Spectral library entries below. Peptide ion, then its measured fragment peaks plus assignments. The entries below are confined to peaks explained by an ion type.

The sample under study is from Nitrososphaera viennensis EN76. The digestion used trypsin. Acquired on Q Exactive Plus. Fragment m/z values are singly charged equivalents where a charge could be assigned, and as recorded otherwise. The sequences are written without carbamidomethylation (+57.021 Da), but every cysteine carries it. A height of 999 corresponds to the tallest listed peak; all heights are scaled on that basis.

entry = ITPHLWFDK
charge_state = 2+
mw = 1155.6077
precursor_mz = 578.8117
MZ  Relative  annotation
84.08  151  Imm-K-NH3
86.10  738  Imm-L/I
110.07  75  Imm-H
120.08  20  Imm-F
129.10  200  y1-H2O
130.09  116  y1-NH3
147.11  256  y1
187.14  583  a2
207.12  93  internal PH-CO
215.14  247  b2
235.12  534  internal PH
244.13  22  y2-H2O
251.15  56  internal HL
262.14  143  y2
300.17  34  internal LW
348.20  107  internal PHL
409.21  83  y3
449.25  16  b4
462.74  15  y7-H2O^2+
513.26  17  y8-H2O^2+
522.27  18  y8^2+
534.28  60  internal PHLW
562.26  12  internal LWFD
595.29  246  y4
681.35  67  internal PHLWF
708.37  338  y5
796.37  93  internal PHLWFD
845.43  544  y6
942.48  999  y7
//
Match confidence: confident

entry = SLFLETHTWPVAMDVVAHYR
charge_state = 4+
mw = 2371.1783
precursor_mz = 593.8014
MZ  Relative  annotation
169.13  69  internal PV-CO
173.13  999  a2
175.09  15  internal AM-CO
175.12  26  y1
197.13  49  internal PV
201.12  183  b2
203.08  13  internal AM
233.16  110  internal LF-CO
239.12  11  internal TH
247.07  12  internal MD
261.16  62  internal LF
268.17  41  internal PVA
288.13  12  internal TW
318.11  18  internal AMD
338.18  15  y2
348.19  15  b3
372.71  14  y6^2+
475.24  125  y3
514.23  50  internal PVAMD
546.28  292  y4
629.32  13  y11^2+
645.35  294  y5
744.41  89  y6
859.44  273  y7
990.48  97  y8
1061.52  247  y9
1160.59  40  y10
1257.64  48  y11
//
Match confidence: confident

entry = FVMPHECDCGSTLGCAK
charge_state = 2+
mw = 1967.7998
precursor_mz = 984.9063
MZ  Relative  annotation
218.15  79  y2
219.15  318  a2
235.12  366  internal PH
247.14  404  b2
267.11  48  internal HE
364.16  47  internal PHE
378.18  74  b3
435.20  260  y4
548.29  57  y5
639.22  35  internal PHECD
953.42  68  y9
1228.48  131  y11
1357.51  273  y12
1494.57  279  y13
1591.63  999  b14
1722.66  99  y15
1968.80  108  precursor
//
Match confidence: confident